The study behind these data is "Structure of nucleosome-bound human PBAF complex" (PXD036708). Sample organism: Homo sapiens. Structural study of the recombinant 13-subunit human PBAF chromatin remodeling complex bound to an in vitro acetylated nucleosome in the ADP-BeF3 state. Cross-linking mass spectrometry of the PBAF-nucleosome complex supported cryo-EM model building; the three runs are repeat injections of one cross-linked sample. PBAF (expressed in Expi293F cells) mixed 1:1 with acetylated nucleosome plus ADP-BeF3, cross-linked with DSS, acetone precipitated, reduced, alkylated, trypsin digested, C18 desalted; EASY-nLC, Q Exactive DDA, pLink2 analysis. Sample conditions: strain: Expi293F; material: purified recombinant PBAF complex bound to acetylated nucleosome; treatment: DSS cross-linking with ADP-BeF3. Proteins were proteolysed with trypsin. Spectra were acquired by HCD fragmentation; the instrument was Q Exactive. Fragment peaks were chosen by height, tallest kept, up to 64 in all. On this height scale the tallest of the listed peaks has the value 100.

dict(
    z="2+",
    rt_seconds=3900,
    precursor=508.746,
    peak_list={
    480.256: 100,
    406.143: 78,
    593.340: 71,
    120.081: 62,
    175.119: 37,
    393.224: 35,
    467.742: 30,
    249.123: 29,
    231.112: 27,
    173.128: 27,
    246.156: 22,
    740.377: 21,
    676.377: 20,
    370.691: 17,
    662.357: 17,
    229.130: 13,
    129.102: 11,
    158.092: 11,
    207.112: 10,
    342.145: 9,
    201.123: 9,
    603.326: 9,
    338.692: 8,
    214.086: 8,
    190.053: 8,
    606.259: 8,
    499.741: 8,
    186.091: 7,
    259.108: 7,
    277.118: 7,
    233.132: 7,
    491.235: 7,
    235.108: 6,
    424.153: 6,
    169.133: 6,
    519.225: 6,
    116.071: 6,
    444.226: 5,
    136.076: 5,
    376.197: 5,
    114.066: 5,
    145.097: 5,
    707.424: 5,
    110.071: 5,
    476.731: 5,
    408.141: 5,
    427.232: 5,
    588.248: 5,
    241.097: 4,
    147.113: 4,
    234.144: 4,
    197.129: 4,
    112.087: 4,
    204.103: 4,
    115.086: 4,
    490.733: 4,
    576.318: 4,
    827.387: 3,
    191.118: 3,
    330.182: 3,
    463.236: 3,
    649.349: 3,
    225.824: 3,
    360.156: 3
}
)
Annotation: {"175.119": "y1", "246.156": "y2", "393.224": "y3", "480.256": "y4", "593.340": "y5", "740.377": "y6", "370.691": "y6^2+", "444.226": "y7^2+", "277.118": "b2", "424.153": "b3", "158.092": "y1-NH3", "229.130": "y2-NH3", "376.197": "y3-NH3", "576.318": "y5-NH3", "676.377": "y6-CH4SO", "338.692": "y6-CH4SO^2+", "259.108": "b2-H2O", "360.156": "b3-CH4SO", "406.143": "b3-H2O", "519.225": "b4-H2O", "606.259": "b5-H2O", "249.123": "a2", "499.741": "prec-H2O^2+", "173.128": "internal LS-CO", "201.123": "internal LS", "207.112": "internal SF-CO", "235.108": "internal SF", "112.087": "immonium R-NH3", "120.081": "immonium F"}
Call: EFM[+15.9949]LSFAR (secure, 99%)
Modified residues: oxidation on M3; Chemical formula: C46H69N11O13S; Theoretical neutral mass: 1015.4797 Da; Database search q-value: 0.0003; Source protein: SWI/SNF-related matrix-associated actin-dependent regulator of chromatin subfamily D member 1 (SMARCD1, Q96GM5); Protein positions: 439-446